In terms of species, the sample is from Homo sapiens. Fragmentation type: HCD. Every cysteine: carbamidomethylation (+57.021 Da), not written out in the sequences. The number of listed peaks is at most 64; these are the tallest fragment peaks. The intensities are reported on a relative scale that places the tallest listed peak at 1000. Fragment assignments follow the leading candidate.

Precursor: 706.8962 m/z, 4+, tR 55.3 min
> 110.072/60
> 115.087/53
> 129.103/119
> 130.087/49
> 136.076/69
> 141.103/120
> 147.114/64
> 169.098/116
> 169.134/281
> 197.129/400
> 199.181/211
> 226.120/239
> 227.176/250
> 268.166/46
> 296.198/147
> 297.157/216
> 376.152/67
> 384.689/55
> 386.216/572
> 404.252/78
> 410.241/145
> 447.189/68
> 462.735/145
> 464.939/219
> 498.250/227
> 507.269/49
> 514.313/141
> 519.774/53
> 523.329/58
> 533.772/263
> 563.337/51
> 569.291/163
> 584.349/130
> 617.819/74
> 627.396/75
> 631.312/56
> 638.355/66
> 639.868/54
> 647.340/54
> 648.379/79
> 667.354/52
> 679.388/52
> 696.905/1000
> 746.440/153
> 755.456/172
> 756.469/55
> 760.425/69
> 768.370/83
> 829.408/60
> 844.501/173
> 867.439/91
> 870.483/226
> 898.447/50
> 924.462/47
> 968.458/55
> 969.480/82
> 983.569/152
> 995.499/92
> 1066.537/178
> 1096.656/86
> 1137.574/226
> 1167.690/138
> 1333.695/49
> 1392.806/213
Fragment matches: 110.072 imm H, 136.076 imm Y, 141.103 a2, 169.098 b2, 169.134 PV-CO internal, 197.129 PV internal, 199.181 LI-CO internal, 226.120 PQ internal, 227.176 LI internal, 268.166 APV internal, 296.198 PVV internal, 297.157 PQA internal, 376.152 PYD internal, 384.689 b7(2+), 386.216 y4, 410.241 PQAL internal, 447.189 b4, 462.735 b9(2+), 464.939 y13(3+), 498.250 b10(2+), 514.313 y5, 523.329 PQALI internal, 533.772 b11(2+), 563.337 y16(3+), 569.291 b12(2+), 584.349 y11(2+), 617.819 b13(2+), 627.396 y6, 631.312 b6, 638.355 PQALID internal, 639.868 y12-NH3(2+), 648.379 y12(2+), 667.354 b14(2+), 696.905 y13(2+), 746.440 y14(2+), 755.456 y7, 768.370 b7, 844.501 y16(2+), 867.439 b8, 870.483 y8, 924.462 b9, 983.569 y9, 995.499 b10, 1066.537 b11, 1096.656 y10, 1137.574 b12, 1167.690 y11, 1333.695 b14, 1392.806 y13
Shortlist: {"APYDAIHVGAAAPVVPQALIDQLKPGGR": 0.99}
Mods: none
Molecular formula: C128H206N36O36
Monoisotopic mass: 2823.5395 Da
Bond coverage: 21 of 27
Measured neutral mass: 2823.556 Da
Residues the ladder does not order: A1-P2, Y3-D4, A5-I6, P25-R28